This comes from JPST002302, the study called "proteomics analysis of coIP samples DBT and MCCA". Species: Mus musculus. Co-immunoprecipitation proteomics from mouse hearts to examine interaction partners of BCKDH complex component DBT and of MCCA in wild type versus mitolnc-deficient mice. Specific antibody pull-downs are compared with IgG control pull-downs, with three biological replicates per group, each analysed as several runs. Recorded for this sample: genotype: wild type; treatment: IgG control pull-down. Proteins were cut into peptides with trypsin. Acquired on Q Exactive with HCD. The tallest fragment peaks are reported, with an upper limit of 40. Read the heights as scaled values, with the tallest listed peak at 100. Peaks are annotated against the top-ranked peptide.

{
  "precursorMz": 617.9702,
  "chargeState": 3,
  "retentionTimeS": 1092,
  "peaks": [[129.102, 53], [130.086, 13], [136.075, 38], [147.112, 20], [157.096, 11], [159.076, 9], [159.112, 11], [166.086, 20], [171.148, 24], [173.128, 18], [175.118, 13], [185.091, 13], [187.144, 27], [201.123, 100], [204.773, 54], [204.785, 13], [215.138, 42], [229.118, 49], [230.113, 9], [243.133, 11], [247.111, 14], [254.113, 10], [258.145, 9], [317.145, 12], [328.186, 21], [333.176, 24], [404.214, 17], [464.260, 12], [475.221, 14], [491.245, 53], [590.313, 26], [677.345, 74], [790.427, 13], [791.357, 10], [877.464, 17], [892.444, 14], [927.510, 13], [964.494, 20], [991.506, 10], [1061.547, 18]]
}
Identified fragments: {"129.102": "y1-H2O+", "130.086": "y1-NH3+", "147.112": "y1+", "157.096": "internal SP-CO", "159.076": "internal SA", "185.091": "internal SP", "201.123": "a2+", "229.118": "b2+", "230.113": "internal TQ", "247.111": "internal VM(ox)", "258.145": "y2-H2O+", "317.145": "internal TQS", "328.186": "b3+", "333.176": "y3+", "404.214": "y4+", "475.221": "b4+", "491.245": "y5+", "590.313": "y6+", "677.345": "y7+", "790.427": "y8+", "791.357": "b7+", "877.464": "y9+", "964.494": "y10+", "1061.547": "y11+"}
Likeliest peptide: DIVM(ox)TQSPSSLSVSAGEK
Assignment confidence: 99%
Modified residues: oxidation on M4
Elemental formula: C76H130N20O31S
Error: -2.4 ppm
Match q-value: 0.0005
From protein: Immunoglobulin kappa variable 8-28 (Igkv8-28, A0A0G2JE47)
Position in protein: 21-38